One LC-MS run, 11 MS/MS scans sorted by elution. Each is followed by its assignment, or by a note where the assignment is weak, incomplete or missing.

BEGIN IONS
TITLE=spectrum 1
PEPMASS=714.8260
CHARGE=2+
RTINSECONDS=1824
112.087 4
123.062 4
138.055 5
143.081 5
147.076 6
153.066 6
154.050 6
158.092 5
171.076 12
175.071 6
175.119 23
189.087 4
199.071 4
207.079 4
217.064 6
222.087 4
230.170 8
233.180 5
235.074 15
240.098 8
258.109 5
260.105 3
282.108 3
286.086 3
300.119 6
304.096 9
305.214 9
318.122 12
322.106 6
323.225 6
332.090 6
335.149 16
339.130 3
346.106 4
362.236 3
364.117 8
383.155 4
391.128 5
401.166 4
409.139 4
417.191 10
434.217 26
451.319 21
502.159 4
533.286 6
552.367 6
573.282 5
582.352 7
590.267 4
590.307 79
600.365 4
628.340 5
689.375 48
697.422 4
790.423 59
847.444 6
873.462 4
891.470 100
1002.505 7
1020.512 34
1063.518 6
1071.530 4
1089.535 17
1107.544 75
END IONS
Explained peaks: y1 +R = 175.12, y2 +C[+57.0215] = 335.15, y3 +V = 434.22, y4 +V = 533.29, y5 +G = 590.31, y6 +V = 689.38, y7 +T = 790.42, y8 +T = 891.47, y9 +E = 1020.51, y10 +S = 1107.54, b2 +SS = 175.07, b3 +M[+15.9949] = 322.11, b4 +S = 409.14, y1-NH3 = 158.09, y2-NH3 = 318.12, y3-NH3 = 417.19, y5-NH3 = 573.28, y8-H2O = 873.46, y9-H2O = 1002.51, y10-H2O = 1089.54, b3-CH4SO = 258.11, b3-H2O = 304.10, b4-H2O = 391.13, a2 = 147.08, SM[+15.9949]-CO internal = 207.08, SM[+15.9949]-H2O internal = 217.06, SM[+15.9949] internal = 235.07, VC[+57.0215] internal = 260.11, M[+15.9949]SE-H2O internal = 346.11, M[+15.9949]SE internal = 364.12, R-NH3 immonium = 112.09
Likeliest peptide: SSM[+15.9949]SETTVGVVC[+57.0215]R
Reliability: 0.99

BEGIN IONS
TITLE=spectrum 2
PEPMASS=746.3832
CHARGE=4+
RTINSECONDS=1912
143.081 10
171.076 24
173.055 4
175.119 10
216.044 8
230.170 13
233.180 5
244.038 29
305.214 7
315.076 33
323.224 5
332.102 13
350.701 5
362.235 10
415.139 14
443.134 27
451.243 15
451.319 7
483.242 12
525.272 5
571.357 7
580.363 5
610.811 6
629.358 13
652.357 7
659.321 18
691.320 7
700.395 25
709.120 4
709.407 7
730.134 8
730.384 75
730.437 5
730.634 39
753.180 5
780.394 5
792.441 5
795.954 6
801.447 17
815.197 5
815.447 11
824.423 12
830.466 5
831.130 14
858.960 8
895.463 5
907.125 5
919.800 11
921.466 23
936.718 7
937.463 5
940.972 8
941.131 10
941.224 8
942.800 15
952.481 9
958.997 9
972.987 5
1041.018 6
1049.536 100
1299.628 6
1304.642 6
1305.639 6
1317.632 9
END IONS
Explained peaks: y1 +K[+304.2071] = 451.32, y2 +E = 580.36, y3 +E = 709.41, y4++ +K[+304.2071] = 571.36, y8++ = 801.45, y9++ +N[+0.9840] = 858.96, y11++ +AE = 959.00, b5++ = 483.24, b9++ = 691.32, y8-H2O++ = 792.44, b9-CH4SO = 1317.63, precursor-CH4SO++++ = 730.38, whole tag = 305.21, precursor-CH4SO++++ isotope = 730.63
Likeliest peptide: [+304.2071]-RM[+15.9949]QNDTAEN[+0.9840]ETTEK[+304.2071]EEK[+304.2071]
Reliability: 0.90

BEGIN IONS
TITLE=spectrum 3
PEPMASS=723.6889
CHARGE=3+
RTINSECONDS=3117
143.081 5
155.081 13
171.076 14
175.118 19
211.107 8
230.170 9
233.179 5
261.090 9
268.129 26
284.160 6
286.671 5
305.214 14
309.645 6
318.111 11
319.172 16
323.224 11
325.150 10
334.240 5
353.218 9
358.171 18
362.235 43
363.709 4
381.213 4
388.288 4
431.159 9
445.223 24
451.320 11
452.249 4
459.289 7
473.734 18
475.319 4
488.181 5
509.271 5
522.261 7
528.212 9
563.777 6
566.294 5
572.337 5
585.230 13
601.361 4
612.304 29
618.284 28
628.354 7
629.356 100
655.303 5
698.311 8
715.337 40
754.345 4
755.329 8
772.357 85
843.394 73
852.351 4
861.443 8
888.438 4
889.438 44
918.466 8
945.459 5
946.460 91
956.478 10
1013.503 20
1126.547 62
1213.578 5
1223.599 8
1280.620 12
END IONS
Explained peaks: y1 +R = 175.12, y3 +SG = 319.17, y6 +P[+15.9949]GE = 618.28, y6++ = 309.65, y7 +P = 715.34, y7++ = 358.17, y8 +G = 772.36, y9 +A = 843.39, y10 +L = 956.48, y11 +G = 1013.50, y12 +P[+15.9949] = 1126.55, y12++ = 563.78, y13 +P = 1223.60, y13++ = 612.30, y14 +G = 1280.62, b1 +[+304.2071]-G = 362.24, b2 +P = 459.29, b3 +P[+15.9949] = 572.34, b4 +G = 629.36, b6 +P[+15.9949]M[+15.9949] = 889.44, b7 +G = 946.46, b10 +PP[+15.9949]G = 1213.58, y7-NH3 = 698.31, y8-H2O = 754.35, y8-NH3 = 755.33, a1 = 334.24, a4 = 601.36, a6 = 861.44, a7 = 918.47, P[+15.9949]G-CO internal = 143.08, GP internal = 155.08, P[+15.9949]G internal = 171.08, PP[+15.9949] internal = 211.11, P[+15.9949]M[+15.9949] internal = 261.09, PP[+15.9949]G internal = 268.13, P[+15.9949]GL internal = 284.16, GP[+15.9949]M[+15.9949] internal = 318.11, GPP[+15.9949]G internal = 325.15, PP[+15.9949]GL internal = 381.21, P[+15.9949]GP[+15.9949]M[+15.9949] internal = 431.16, PP[+15.9949]GLA internal = 452.25, P[+15.9949]GP[+15.9949]M[+15.9949]G internal = 488.18, PP[+15.9949]GLAG internal = 509.27, PP[+15.9949]GP[+15.9949]M[+15.9949] internal = 528.21, PP[+15.9949]GP[+15.9949]M[+15.9949]G internal = 585.23, whole tag = 305.21
Likeliest peptide: [+304.2071]-GPP[+15.9949]GP[+15.9949]M[+15.9949]GPP[+15.9949]GLAGPP[+15.9949]GESGR
Reliability: 0.75

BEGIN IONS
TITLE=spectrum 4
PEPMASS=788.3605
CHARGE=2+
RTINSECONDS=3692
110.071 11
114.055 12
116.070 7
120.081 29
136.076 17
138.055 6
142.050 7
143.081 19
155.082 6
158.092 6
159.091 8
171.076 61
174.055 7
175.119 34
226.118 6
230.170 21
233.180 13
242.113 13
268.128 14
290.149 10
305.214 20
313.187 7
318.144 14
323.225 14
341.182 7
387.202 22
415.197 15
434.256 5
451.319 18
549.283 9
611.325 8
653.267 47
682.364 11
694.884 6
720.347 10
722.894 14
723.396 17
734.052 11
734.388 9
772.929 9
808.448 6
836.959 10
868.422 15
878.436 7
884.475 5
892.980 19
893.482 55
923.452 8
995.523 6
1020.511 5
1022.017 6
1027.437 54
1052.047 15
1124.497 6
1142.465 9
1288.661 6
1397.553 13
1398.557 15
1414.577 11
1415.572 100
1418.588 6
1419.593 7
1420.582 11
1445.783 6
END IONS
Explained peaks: y1 +R = 175.12, y8 = 1027.44, y9 +D = 1142.47, b1 +[+304.2071]-E = 434.26, b2 +D = 549.28, b5 +GGG = 720.35, b7 +WW[+31.9898] = 1124.50, y1-NH3 = 158.09, y4-NH3 = 653.27, Y immonium = 136.08, W immonium = 159.09, whole tag = 305.21
Likeliest peptide: [+304.2071]-EDGGGWW[+31.9898]YNR
Reliability: 0.65
Not ruled out: [+304.2071]-EDGGGW[+31.9898]WYNR, 0.25
Positional isomers that this scan does not fully resolve.

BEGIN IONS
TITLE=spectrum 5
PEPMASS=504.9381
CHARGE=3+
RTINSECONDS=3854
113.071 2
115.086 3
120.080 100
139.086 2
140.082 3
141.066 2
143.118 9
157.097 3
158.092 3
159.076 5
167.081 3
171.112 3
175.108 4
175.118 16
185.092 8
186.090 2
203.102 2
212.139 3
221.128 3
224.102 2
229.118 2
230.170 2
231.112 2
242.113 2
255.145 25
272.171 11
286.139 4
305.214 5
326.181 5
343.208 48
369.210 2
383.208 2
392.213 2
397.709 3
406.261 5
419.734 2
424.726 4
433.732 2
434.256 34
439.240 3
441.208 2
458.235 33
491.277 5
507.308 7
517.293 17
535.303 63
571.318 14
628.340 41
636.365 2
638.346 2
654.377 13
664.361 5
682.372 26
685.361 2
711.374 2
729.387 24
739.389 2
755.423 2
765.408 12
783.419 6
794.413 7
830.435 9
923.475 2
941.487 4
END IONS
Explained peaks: y1 +R = 175.12, y2 +P = 272.17, y3 +A = 343.21, y4 +D = 458.24, y5 +L = 571.32, y6 +G = 628.34, y7 +T = 729.39, y8 +T = 830.44, b1 +[+304.2071]-E = 434.26, b2 +T = 535.30, b3 +F = 682.37, b4 +T = 783.42, b6 +TG = 941.49, y1-NH3 = 158.09, y2-NH3 = 255.15, y3-NH3 = 326.18, y4-NH3 = 441.21, y7-H2O = 711.37, b2-H2O = 517.29, b3-H2O = 664.36, b4-H2O = 765.41, b6-H2O = 923.48, a1 = 406.26, a2 = 507.31, a3 = 654.38, a4 = 755.42, TG-H2O internal = 141.07, GL-CO internal = 143.12, TG internal = 159.08, GL internal = 171.11, TT-CO internal = 175.11, TT-H2O internal = 185.09, TT internal = 203.10, LD internal = 229.12, GLD internal = 286.14, F immonium = 120.08, whole tag = 305.21
Likeliest peptide: [+304.2071]-ETFTTGLDAPR selected as M+1
Reliability: 0.99

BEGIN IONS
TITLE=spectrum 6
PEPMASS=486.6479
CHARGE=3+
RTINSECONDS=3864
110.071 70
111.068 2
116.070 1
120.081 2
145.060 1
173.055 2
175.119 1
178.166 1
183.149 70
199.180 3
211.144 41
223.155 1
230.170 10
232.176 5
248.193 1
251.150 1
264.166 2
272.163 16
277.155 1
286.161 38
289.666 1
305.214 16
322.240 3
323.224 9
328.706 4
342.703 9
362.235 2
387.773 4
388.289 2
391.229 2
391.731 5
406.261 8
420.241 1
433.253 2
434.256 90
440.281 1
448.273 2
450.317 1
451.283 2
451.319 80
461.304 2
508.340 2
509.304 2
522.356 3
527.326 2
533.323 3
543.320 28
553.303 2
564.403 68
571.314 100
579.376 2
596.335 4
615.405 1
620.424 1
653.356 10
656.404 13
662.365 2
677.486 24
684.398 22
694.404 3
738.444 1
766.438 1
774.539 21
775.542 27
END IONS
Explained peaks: y1 +K[+304.2071] = 451.32, y2 +I = 564.40, y3 +L = 677.49, y4 +P = 774.54, y4++ = 387.77, b1 +[+304.2071]-Q[+0.9840] = 434.26, b2 +H = 571.31, b2++ = 286.16, b3 +L = 684.40, b3++ = 342.70, b4++ +P = 391.23, b2-H2O = 553.30, b2-H2O++ = 277.16, a1 = 406.26, a2 = 543.32, a3 = 656.40, LP-CO internal = 183.15, LP internal = 211.14, HL-CO internal = 223.16, HL internal = 251.15, H immonium = 110.07, whole tag = 305.21
Likeliest peptide: [+304.2071]-Q[+0.9840]HLPLIK[+304.2071]
Reliability: 0.99

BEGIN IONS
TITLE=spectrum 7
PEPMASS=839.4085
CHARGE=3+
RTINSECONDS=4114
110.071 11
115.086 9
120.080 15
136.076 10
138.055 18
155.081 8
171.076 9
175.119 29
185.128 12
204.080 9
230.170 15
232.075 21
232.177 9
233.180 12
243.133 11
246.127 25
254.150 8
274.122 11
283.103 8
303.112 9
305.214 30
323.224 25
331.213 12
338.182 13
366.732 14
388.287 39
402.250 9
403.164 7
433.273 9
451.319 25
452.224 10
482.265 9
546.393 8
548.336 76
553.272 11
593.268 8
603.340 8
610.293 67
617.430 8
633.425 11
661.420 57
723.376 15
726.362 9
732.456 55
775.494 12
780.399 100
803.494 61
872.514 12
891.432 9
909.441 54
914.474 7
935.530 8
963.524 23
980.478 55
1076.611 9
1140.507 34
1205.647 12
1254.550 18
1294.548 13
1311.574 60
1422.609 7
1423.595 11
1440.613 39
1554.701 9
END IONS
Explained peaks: y1 +R = 175.12, y2 +Y = 338.18, y3 +N = 452.22, y4 +T = 553.27, y5 +G = 610.29, y6 +L = 723.38, y7 +G = 780.40, y8 +E = 909.44, y9 +A = 980.48, y10 +C[+57.0215] = 1140.51, y11 +N = 1254.55, y12 +G = 1311.57, y13 +E = 1440.61, b2 +DK[+304.2071] = 548.34, b3 +L = 661.42, b3++ = 331.21, b4 +A = 732.46, b4++ = 366.73, b5 +A = 803.49, b5++ = 402.25, b6 +C[+57.0215] = 963.52, b6++ = 482.27, b7 +L = 1076.61, b8 +E = 1205.65, y5-NH3 = 593.27, y8-H2O = 891.43, y12-NH3 = 1294.55, y13-H2O = 1422.61, y13-NH3 = 1423.60, a3 = 633.43, a5 = 775.49, a6 = 935.53, LA internal = 185.13, AC[+57.0215]-CO internal = 204.08, AC[+57.0215] internal = 232.08, LE internal = 243.13, C[+57.0215]L-CO internal = 246.13, C[+57.0215]L internal = 274.12, AAC[+57.0215] internal = 303.11, C[+57.0215]LE internal = 403.16, K[+304.2071]L internal = 546.39, K[+304.2071]LA internal = 617.43, Y immonium = 136.08, whole tag = 305.21
Likeliest peptide: DK[+304.2071]LAAC[+57.0215]LEGNC[+57.0215]AEGLGTNYR
Reliability: 0.70
Not ruled out: K[+304.2071]DLAAC[+57.0215]LEGNC[+57.0215]AEGLGTNYR, 0.30
Two adjacent residues could be the other way round.

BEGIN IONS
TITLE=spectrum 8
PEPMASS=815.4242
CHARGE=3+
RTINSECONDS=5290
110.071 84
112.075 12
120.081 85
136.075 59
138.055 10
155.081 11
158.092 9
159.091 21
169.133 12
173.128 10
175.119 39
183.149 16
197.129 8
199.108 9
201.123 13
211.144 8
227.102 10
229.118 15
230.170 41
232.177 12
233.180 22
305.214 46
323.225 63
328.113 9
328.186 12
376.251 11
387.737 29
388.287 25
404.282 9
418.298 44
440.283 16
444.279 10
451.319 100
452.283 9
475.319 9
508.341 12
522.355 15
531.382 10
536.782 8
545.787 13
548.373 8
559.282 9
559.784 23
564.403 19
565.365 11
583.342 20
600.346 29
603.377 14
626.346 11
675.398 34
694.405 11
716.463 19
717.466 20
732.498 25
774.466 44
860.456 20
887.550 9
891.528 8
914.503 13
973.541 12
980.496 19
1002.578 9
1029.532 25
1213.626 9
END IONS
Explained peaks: y1 +K[+304.2071] = 451.32, y2 +I = 564.40, y7 = 1213.63, b1 +[+304.2071]-F = 452.28, b2 +I = 565.37, b3 +E = 694.41, b7 = 980.50, b8++ +H = 559.28, H immonium = 110.07, F immonium = 120.08, whole tag = 305.21, b8++ isotope = 559.78
Likeliest peptide: [+304.2071]-FIEGGDGHLFEDEEIK[+304.2071] selected as M+1
Reliability: 0.99

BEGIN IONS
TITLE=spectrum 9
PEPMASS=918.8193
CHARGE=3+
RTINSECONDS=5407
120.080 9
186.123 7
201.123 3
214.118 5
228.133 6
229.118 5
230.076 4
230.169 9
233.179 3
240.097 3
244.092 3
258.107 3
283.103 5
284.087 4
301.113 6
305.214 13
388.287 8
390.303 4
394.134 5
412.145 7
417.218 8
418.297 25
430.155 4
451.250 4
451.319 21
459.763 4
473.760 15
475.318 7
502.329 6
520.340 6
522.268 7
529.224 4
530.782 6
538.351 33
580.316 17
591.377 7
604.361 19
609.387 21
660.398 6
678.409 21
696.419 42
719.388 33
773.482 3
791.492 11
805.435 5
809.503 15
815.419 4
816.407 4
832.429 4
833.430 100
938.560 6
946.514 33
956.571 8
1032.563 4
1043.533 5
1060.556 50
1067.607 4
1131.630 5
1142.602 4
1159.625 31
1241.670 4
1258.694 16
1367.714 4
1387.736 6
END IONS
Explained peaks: y1 +K[+304.2071] = 451.32, y2 +S = 538.35, y3 +A = 609.39, y4 +S = 696.42, y5 +I = 809.50, y6 +F = 956.57, y10 = 1367.71, b1 +[+304.2071]-L = 418.30, b2 +G = 475.32, b3 +E = 604.36, b4 +D = 719.39, b5 +N = 833.43, b6 +I = 946.51, b7 +N = 1060.56, b8 +V = 1159.63, b9 +V = 1258.69, b10 +E = 1387.74, y2-H2O = 520.34, y3-H2O = 591.38, y4-H2O = 678.41, y5-H2O = 791.49, y6-H2O = 938.56, y7-NH3 = 1067.61, b5-H2O = 815.42, b5-NH3 = 816.41, b7-NH3 = 1043.53, b8-NH3 = 1142.60, b9-NH3 = 1241.67, a1 = 390.30, a5 = 805.44, a7 = 1032.56, a8 = 1131.63, NV-CO internal = 186.12, IS internal = 201.12, NV internal = 214.12, NI internal = 228.13, VE internal = 229.12, DN internal = 230.08, EQ-H2O internal = 240.10, EQ internal = 258.11, EGN[-17.0265] internal = 284.09, GN[-17.0265]EQ internal = 412.15, F immonium = 120.08, whole tag = 305.21
Likeliest peptide: [+304.2071]-LGEDNINVVEGN[-17.0265]EQFISASK[+304.2071]
Reliability: 0.35
Not ruled out: [+304.2071]-LGEDNINVVEGNEQ[-17.0265]FISASK[+304.2071], 0.35
Positional isomers that this scan does not fully resolve.

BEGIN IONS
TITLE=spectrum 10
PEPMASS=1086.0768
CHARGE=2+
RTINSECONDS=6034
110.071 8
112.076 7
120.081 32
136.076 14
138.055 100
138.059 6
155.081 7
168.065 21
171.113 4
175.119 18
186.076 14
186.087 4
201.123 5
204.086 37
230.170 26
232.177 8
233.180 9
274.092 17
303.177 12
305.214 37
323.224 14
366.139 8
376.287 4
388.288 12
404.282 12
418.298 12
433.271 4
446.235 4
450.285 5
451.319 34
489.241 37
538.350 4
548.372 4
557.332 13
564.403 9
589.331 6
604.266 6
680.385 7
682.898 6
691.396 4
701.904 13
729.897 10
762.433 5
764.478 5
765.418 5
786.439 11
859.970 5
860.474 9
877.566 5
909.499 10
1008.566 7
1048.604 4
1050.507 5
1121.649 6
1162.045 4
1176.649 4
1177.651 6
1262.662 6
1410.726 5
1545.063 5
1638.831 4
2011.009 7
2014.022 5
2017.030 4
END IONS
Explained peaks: y1 +R = 175.12, y2 +Q = 303.18, y4 +GE = 489.24, y5 +D = 604.27, b1 +[+304.2071]-V = 404.28, b4 +EGT = 691.40, b5 +A = 762.43, b6 +F = 909.50, b7 +V = 1008.57, b8 +I = 1121.65, a1 = 376.29, F immonium = 120.08, whole tag = 305.21
Likeliest peptide: [+304.2071]-VEGTAFVIFGIQDGEQR selected as M+1
Reliability: 0.99

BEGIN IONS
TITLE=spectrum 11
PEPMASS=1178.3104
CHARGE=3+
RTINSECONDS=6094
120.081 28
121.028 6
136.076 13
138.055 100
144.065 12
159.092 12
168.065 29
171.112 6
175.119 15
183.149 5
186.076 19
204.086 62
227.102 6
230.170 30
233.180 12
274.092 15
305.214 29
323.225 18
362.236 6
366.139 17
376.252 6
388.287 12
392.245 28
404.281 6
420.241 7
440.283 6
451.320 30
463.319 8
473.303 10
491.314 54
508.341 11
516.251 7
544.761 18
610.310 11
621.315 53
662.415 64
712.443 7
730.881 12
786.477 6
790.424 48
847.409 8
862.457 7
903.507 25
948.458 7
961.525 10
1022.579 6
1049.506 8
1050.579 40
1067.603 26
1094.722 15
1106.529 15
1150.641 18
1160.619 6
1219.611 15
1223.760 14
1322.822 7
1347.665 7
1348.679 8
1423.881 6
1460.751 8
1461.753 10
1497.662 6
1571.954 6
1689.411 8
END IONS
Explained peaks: y1 +K[+304.2071] = 451.32, y2 +G = 508.34, y4 +PG = 662.42, y5 +K[+304.2071] = 1094.72, y6 +E = 1223.76, y7 +V = 1322.82, y8 +T = 1423.88, y8++ = 712.44, b1 +[+304.2071]-G = 362.24, b4 +GSD = 621.32, b6 +PE = 847.41, b7 +T = 948.46, b8 +T = 1049.51, b9 +G = 1106.53, b10 +I = 1219.61, b11 +Q = 1347.67, b12 +I = 1460.75, y2-NH3 = 491.31, F immonium = 120.08, W immonium = 159.09, whole tag = 305.21, b11 isotope = 1348.68, b12 isotope = 1461.75
Likeliest peptide: [+304.2071]-GGSDPETTGIQIWSEVFTVEK[+304.2071]PGGK[+304.2071] selected as M+1
Reliability: 0.99

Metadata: The sample was taken from Homo sapiens. Digestion enzyme: trypsin. Mass spectrometer Orbitrap Exploris 480, fragmentation HCD.